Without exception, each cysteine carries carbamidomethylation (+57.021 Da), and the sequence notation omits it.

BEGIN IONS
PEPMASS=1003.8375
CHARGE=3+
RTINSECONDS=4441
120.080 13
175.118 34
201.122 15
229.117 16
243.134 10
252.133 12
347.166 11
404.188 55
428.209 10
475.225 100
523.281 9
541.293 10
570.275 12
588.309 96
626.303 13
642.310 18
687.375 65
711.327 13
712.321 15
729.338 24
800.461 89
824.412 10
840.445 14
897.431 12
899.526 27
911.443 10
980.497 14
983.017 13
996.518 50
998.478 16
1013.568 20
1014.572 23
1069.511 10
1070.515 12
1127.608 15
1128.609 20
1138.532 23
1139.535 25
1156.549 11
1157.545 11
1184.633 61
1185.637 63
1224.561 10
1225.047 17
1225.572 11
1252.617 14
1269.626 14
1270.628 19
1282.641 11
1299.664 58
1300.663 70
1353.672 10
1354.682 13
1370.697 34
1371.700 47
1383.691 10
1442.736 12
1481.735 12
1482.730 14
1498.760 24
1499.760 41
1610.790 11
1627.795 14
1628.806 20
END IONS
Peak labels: y1 (175.12), y3 (347.17), y4 (404.19), y5 (475.23), y6 (588.31), y7 (687.38), y8 (800.46), y9 (899.53), y10 (1013.57), y11 (1127.61), y12 (1184.63), y13 (1299.66), y14 (1370.70), y16 (1498.76), y17 (1627.80), b2 (229.12), b6 (642.31), b7 (729.34), b9 (897.43), b10 (998.48), b11 (1069.51), b12 (1156.55), b13 (1269.63), y13-NH3 (1282.64), y14-NH3 (1353.67), y16-NH3 (1481.74), b7-H2O (711.33), b12-H2O (1138.53), a2 (201.12), int. IE (243.13), int. PATAS (428.21), int. PATASL (541.29), y10 isotope (1014.57), b11 isotope (1070.52), y11 isotope (1128.61), b12-H2O isotope (1139.54), b12 isotope (1157.55), y12 isotope (1185.64), b13 isotope (1270.63), y13 isotope (1300.66), y14-NH3 isotope (1354.68), y14 isotope (1371.70), y16-NH3 isotope (1482.73), y16 isotope (1499.76), y17 isotope (1628.81)
Proposed sequence: IDIGNESPATASLIEGAAN[Deamidated]GNNVLVIAGGDR 0.95
Modified residues: deamidation on N19; Molecular formula: C126H209N37O48; Monoisotopic mass: 3008.5051 Da; Precursor error: -4.8 ppm; Share of listed intensity explained: 83%; Protein: S-layer protein (TIGR01564 family) (MMP0569, Q6LZQ5); Residues: 484-514; Species: Methanococcus maripaludis; Observed mass: 3008.491 Da; Order taken from the database: I1-D2, I3-E6, P8-A9, G16-A17, G29-D30

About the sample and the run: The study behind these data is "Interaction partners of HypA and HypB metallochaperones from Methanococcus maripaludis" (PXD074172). Species of origin: Methanococcus maripaludis. The sample: material: Strep-Tactin affinity-purified protein complexes. Digestion protease: trypsin. The instrument was Orbitrap Fusion Lumos.